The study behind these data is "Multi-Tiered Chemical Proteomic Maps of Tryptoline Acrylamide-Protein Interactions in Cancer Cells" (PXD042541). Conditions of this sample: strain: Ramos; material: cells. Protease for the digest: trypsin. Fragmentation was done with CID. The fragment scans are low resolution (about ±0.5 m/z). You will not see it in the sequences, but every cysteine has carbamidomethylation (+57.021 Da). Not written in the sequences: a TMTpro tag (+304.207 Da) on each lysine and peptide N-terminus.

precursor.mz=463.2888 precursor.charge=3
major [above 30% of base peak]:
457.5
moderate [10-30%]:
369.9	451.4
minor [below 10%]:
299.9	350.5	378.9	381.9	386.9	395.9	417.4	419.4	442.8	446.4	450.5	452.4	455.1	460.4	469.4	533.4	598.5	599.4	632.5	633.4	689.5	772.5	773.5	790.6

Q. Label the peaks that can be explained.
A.
299.9  y2 2+
369.9  y4-H2O 2+
378.9  y4 2+
386.9  b5-H2O 2+
395.9  b5 2+
419.4  y5-H2O 2+
451.4  y1
452.4  y1 M+1
457.5  parent-H2O 3+
533.4  b2
598.5  y2
599.4  y2 M+1
632.5  b3
633.4  b3 M+1
689.5  b4
772.5  b5-H2O
773.5  b5-H2O M+1
790.6  b5

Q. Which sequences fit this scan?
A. EVVGTFK (99%)